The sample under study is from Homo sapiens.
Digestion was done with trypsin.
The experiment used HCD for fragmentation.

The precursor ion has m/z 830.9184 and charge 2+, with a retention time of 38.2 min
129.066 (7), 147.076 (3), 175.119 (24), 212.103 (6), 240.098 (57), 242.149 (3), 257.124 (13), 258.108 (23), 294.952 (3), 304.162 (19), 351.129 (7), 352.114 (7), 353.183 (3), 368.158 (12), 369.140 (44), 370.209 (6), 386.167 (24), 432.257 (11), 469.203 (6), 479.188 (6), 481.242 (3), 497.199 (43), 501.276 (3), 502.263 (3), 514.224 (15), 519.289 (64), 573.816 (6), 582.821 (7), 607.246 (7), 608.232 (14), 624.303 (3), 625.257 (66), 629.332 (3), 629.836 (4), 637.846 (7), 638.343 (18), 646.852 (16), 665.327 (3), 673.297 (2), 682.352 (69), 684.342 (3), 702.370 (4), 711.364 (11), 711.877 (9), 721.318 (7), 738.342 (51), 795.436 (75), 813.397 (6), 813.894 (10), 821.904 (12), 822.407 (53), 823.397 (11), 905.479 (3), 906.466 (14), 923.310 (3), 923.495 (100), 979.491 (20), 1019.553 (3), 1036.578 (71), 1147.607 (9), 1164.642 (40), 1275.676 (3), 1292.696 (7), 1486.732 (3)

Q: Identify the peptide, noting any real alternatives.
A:
- (pyro)-QQEQQLQLYSKER 0.99

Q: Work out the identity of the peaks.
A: 175.119 = y1, 304.162 = y2, 432.257 = y3, 519.289 = y4, 682.352 = y5, 795.436 = y6, 923.495 = y7, 1036.578 = y8, 1164.642 = y9, 582.821 = y9++, 1292.696 = y10, 646.852 = y10++, 240.098 = b2, 369.140 = b3, 497.199 = b4, 625.257 = b5, 738.342 = b6, 979.491 = b8, 501.276 = y4-H2O, 502.263 = y4-NH3, 665.327 = y5-NH3, 905.479 = y7-H2O, 906.466 = y7-NH3, 1019.553 = y8-NH3, 1147.607 = y9-NH3, 573.816 = y9-H2O++, 1275.676 = y10-NH3, 637.846 = y10-H2O++, 638.343 = y10-NH3++, 702.370 = y11-H2O++, 351.129 = b3-H2O, 352.114 = b3-NH3, 479.188 = b4-H2O, 607.246 = b5-H2O, 608.232 = b5-NH3, 721.318 = b6-NH3, 212.103 = a2, 469.203 = a4, 822.407 = parent-NH3++, 242.149 = int QL, 257.124 = int QQ, 258.108 = int QE, 368.158 = int QEQ-H2O, 370.209 = int QQL, 386.167 = int QEQ, 514.224 = int QEQQ